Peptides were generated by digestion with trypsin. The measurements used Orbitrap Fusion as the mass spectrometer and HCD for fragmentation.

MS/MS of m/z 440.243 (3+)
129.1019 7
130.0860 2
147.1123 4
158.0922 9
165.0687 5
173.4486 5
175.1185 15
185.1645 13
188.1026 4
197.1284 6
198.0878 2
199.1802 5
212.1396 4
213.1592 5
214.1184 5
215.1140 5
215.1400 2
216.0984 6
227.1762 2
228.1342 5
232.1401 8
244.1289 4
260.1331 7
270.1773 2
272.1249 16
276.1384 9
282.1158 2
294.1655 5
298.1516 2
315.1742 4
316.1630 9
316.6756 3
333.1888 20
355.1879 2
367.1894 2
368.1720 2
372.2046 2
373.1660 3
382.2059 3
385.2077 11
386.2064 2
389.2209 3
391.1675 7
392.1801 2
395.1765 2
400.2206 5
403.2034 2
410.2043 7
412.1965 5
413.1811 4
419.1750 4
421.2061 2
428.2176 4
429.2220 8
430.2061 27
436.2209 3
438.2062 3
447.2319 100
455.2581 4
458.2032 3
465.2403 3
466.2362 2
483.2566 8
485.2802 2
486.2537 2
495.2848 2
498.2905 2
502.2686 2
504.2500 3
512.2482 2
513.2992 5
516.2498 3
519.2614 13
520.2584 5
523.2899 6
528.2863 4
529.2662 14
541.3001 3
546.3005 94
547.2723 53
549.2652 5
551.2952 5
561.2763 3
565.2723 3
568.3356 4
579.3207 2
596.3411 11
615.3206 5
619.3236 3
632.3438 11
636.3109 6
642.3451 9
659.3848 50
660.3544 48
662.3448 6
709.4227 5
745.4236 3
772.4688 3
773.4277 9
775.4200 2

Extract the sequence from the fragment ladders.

A precursor at m/z 440.243 with charge 3+ means a neutral mass of 1317.707 Da.

y ladder, read from the C-terminal end, beginning with water plus a proton (19.018):
y1 175.1185: +156.1007 = R
y2 232.1401: +57.0216 = G
y3 333.1888: +101.0487 = T
y4 447.2319: +114.0431 = N
y5 546.3005: +99.0686 = V
y6 659.3848: +113.0843 = L/I
y7 772.4688: +113.0840 = L/I
From the final y ion to the full peptide (MH+): 546.25 = a stretch of undetermined residues

From a start of one proton (1.007), the b ions read from the N-terminal end:
b2 276.1384: +275.1311 = possibly F + Q, or K + M(+15.99)
b3 391.1675: +115.0291 = D
b ion 773.4277: +382.2602 = a stretch of undetermined residues

Joining the ladders at b 391.1675 and y 772.4688: 156.09 = possibly R, or G + V

These singly charged ions give only part of the sequence: [gap 275.1311]D[gap 156.09]LLVNTGR. Any L could be I.

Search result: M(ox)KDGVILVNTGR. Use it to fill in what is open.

M(ox)K weighs 275.130, for the gap of 275.1311.
GV weighs 156.090, for the gap of 156.09.
The peptide's calculated mass is 1317.707 Da.

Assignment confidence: 99%
What each peak is: y1-NH3 (158.0922); y1 (175.1185); VI-CO internal (185.1645); NT-CO internal (188.1026); NT-H2O internal (198.0878); IL-CO internal (199.1802); b2-CH4SO (212.1396); VI internal (213.1592); VN internal (214.1184); y2-NH3 (215.1140); NT internal (216.0984); IL internal (227.1762); y2 (232.1401); KD internal (244.1289); DGV internal (272.1249); b2 (276.1384); y3-H2O (315.1742); y3-NH3 (316.1630); y3 (333.1888); DGVI internal (385.2077); b3 (391.1675); KDGV internal (400.2206); y4-H2O (429.2220); y4-NH3 (430.2061); y4 (447.2319); b5-CH4SO (483.2566); y5-H2O (528.2863); y5 (546.3005); b6-CH4SO (596.3411); y6 (659.3848); b7-CH4SO (709.4227); y7 (772.4688); b7 (773.4277)